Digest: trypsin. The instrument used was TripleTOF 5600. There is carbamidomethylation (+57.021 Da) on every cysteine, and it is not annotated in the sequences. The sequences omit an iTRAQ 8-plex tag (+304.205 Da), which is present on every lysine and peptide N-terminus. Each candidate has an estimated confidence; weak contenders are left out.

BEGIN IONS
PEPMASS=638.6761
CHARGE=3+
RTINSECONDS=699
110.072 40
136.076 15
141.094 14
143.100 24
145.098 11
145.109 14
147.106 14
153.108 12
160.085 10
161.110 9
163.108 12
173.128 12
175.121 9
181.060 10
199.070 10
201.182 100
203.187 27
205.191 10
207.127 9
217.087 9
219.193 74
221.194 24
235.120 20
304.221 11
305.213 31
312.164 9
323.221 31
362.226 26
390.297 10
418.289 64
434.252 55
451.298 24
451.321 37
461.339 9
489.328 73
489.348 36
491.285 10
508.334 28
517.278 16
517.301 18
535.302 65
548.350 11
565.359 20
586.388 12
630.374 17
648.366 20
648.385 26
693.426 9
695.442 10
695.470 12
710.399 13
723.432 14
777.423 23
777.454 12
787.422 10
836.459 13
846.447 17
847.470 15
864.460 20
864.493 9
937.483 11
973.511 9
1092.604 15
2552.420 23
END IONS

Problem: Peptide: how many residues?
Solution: The peptide is 11 residues long.

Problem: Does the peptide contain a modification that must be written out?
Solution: No modification to report.

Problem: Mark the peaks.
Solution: {"451.32": "y1+", "565.36": "y2+", "693.43": "y3+", "937.48": "y5+", "434.25": "b1+", "535.30": "b2+", "648.39": "b3+", "777.42": "b4+", "864.46": "b5+", "517.28": "y6-NH3++", "517.30": "b2-H2O+", "630.37": "b3-H2O+", "846.45": "b5-H2O+", "836.46": "a5+", "305.21": "tag ion"}

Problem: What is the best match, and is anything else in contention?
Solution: ETIESIDEQNK [99%]

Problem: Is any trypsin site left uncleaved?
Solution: Missed sites: 0.

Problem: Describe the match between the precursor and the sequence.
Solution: The theoretical value, m/z 638.6807, yields a relative error of -7.2 ppm.